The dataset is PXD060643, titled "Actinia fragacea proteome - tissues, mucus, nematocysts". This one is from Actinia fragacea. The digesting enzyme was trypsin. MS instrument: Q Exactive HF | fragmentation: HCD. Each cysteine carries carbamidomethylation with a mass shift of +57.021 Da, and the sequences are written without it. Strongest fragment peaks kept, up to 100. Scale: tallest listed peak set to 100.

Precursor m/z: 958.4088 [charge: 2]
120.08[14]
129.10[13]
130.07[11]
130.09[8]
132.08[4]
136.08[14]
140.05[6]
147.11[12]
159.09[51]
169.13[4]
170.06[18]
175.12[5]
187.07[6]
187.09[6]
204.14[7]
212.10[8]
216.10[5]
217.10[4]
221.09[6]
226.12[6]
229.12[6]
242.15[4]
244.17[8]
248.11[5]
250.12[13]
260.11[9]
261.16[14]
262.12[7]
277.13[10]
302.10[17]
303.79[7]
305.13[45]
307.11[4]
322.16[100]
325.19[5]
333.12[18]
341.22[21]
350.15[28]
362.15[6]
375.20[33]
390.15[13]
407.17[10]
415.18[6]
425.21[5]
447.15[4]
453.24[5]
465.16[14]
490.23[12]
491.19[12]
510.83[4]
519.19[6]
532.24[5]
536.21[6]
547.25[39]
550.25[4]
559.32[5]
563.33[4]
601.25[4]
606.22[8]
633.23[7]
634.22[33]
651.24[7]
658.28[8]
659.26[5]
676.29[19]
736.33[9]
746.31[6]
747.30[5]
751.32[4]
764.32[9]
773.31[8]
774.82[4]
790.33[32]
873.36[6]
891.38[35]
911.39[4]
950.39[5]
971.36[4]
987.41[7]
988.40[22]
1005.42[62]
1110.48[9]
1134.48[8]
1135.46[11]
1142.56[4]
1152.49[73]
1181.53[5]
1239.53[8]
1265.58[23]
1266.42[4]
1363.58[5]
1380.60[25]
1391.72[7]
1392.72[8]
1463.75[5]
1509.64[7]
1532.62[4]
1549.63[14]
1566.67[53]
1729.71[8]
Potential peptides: {"WYGEDLFNTNEGDNGGK": 0.99}
Monoisotopic mass: 1914.8020 Da | Error: +0.5 ppm | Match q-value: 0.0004 | Measured neutral mass: 1914.803 Da | Peptide ends: one end was not made by the enzyme
Fragment matches:
ion	m/z
y1	147.11
y2	204.14
y3	261.16
y4	375.20
y5	490.23
y6	547.25
y7	676.29
y8	790.33
y9	891.38
y10	1005.42
y11	1152.49
y12	1265.58
y13	1380.60
y14	1509.64
y15	1566.67
y16	1729.71
b2	350.15
b3	407.17
b4	536.21
b5	651.24
b6	764.32
b7	911.39
y1-18	129.10
y1-17	130.09
y7-18	658.28
y7-17	659.26
y8-17	773.31
y9-18	873.36
y10-18	987.41
y10-17	988.40
y11-18	1134.48
y11-17	1135.46
y13-17	1363.58
y15-17	1549.63
b5-18	633.23
b6-18	746.31
a2	322.16
a6	736.33
int GE	187.07
int NT	216.10
int YG	221.09
int DL	229.12
int FN	262.12
int GED	302.10
int GEDL	415.18
int YGED	465.16
F immonium	120.08
Y immonium	136.08
W immonium	159.09